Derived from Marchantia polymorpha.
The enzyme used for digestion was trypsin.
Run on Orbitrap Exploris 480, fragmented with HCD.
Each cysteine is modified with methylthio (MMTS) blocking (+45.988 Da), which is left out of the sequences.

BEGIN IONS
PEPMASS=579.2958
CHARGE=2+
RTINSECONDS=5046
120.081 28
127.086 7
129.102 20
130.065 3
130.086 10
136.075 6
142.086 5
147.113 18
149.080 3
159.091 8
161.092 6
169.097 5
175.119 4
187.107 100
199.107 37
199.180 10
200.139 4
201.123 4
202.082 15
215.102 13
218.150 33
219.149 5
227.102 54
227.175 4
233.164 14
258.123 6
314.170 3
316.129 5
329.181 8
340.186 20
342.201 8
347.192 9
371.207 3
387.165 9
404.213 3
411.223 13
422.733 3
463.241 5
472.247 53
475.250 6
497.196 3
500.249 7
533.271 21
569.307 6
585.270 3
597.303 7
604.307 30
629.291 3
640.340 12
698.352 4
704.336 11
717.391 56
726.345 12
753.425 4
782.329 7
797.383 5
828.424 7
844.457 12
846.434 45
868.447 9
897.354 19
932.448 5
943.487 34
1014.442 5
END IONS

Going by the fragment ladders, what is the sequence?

The precursor has m/z 579.2958 and charge 2+, which gives a neutral mass of 1156.577 Da.

Starting from water plus a proton (19.018), the y series reads from the C-terminus:
y1 147.113: +128.095 = K
y2 218.150: +71.037 = A
y3 347.192: +129.042 = E
y4 533.271: +186.079 = W
y5 604.307: +71.036 = A
y6 717.391: +113.084 = L/I
y7 846.434: +129.043 = E
y8 943.487: +97.053 = P
Final y -> MH+: 214.10 = a gap that could be D + V

What the steps support is <gap 214.10>PELAWEAK; they leave the rest open. Any L could be I.

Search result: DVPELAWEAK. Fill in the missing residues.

214.10 Da is DV, whose residues add up to 214.095.
The whole peptide comes to 1156.576 Da, against 1156.577 measured.

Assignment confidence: 0.99
Labelled peaks:
ion	m/z
y1 +K	147.113
y2 +A	218.150
y3 +E	347.192
y4 +W	533.271
y5 +A	604.307
y6 +L	717.391
y7 +E	846.434
y8 +P	943.487
y8++	472.247
b2 +DV	215.102
y1-H2O	129.102
y1-NH3	130.086
y2-H2O	200.139
y2-NH3	201.123
y3-H2O	329.181
y7-H2O	828.424
y8-H2O++	463.241
a2	187.107
internal PE-CO	199.107
internal PE	227.102
internal AW	258.123
internal ELA	314.170
internal WE	316.129
internal PEL	340.186
internal LAW	371.207
internal AWE	387.165
internal PELA	411.223
internal ELAW	500.249
internal PELAW	597.303
internal PELAWE	726.345
W immonium	159.091